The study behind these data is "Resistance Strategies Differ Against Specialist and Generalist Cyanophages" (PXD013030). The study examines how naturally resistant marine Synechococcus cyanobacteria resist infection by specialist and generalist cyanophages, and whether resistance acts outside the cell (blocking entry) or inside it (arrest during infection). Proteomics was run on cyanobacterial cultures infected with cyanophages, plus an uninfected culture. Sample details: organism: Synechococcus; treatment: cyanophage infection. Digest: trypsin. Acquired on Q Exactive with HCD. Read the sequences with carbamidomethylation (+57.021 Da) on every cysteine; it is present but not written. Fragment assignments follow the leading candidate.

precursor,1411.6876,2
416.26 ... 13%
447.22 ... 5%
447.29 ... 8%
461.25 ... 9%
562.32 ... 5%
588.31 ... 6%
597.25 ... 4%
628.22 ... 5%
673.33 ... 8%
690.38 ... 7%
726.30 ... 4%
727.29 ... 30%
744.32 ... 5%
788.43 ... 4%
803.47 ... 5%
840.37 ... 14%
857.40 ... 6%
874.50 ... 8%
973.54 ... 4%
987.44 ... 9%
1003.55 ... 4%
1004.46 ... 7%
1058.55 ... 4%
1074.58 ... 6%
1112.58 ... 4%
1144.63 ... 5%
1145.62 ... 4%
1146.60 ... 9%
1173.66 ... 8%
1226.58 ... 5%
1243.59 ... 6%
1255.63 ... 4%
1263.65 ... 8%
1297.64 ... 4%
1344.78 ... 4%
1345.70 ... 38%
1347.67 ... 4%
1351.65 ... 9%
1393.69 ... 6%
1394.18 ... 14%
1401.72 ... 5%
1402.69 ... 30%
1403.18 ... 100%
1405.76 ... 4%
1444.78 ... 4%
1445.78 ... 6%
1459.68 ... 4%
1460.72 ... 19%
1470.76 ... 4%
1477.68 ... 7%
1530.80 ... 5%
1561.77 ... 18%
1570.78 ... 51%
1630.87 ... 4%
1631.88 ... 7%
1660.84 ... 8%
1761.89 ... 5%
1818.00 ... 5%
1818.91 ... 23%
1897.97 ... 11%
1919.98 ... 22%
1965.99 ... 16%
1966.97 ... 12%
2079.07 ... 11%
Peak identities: 447.29 y4; 562.32 y5; 690.38 y6; 803.47 y7; 874.50 y8; 1003.55 y9; 1074.58 y10; 1173.66 y11; 1345.70 y13; 1460.72 y14; 1561.77 y15; 1660.84 y16; 1761.89 y17; 1818.91 y18; 1965.99 y19; 2079.07 y20; 1146.60 y22²⁺; 1347.67 y26²⁺; 744.32 b7; 857.40 b8; 1004.46 b9; 1477.68 b14; 628.22 b6-NH3; 726.30 b7-H2O; 727.29 b7-NH3; 840.37 b8-NH3; 987.44 b9-NH3; 1243.59 b12-H2O; 1459.68 b14-H2O; 1402.69 precursor-H2O²⁺; 1403.18 precursor-NH3²⁺
Proposed sequence: QTGEDNVLFGTVTN[Deamidated]GDVAEAIQDATKK
P(correct): 0.99
Modified residues: deamidation on N14; Monoisotopic mass: 2821.3618 Da; Precursor error: -0.4 ppm; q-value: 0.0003; Neutral mass: 2821.361 Da